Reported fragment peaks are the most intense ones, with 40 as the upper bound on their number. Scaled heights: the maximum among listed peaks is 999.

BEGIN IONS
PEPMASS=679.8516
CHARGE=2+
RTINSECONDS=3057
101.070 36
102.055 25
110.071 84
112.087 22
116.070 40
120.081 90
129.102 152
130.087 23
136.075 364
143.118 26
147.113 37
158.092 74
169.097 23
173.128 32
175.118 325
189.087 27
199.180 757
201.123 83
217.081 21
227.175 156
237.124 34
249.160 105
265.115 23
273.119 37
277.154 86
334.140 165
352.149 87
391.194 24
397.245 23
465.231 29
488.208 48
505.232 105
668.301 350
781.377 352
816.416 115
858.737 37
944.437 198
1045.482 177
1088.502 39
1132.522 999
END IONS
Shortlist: {"LISTYLYNTDR": 0.99}
Molecular formula: C61H95N15O20
Monoisotopic mass: 1357.6878 Da
Precursor mass error: +0.6 ppm
Matched intensity: 87%
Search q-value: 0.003
Protein: Cyclic nucleotide-binding domain-containing protein (HMPREF9195_00353, A0AA87NTG0)
Location: 160-170
Precursor neutral mass: 1357.689 Da
Matched peaks: 112.087 is imm R-NH3 | 136.075 is imm Y | 158.092 is y1-NH3 | 173.128 is int. IS-CO | 175.118 is y1 | 189.087 is int. ST | 199.180 is a2 | 201.123 is int. IS | 217.081 is int. TD | 227.175 is b2 | 237.124 is int. TY-CO | 249.160 is int. YL-CO | 265.115 is int. TY | 273.119 is y2-NH3 | 277.154 is int. YL | 334.140 is int. STY-H2O | 352.149 is int. STY | 391.194 is y3 | 397.245 is b4-H2O | 465.231 is int. ISTY | 488.208 is y4-NH3 | 505.232 is y4 | 668.301 is y5 | 781.377 is y6 | 944.437 is y7 | 1045.482 is y8 | 1132.522 is y9

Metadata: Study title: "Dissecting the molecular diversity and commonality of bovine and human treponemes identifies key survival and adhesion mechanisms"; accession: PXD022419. Sample conditions: material: cell pellet. The protein sample was treated with trypsin for digestion. Instrument = Q Exactive.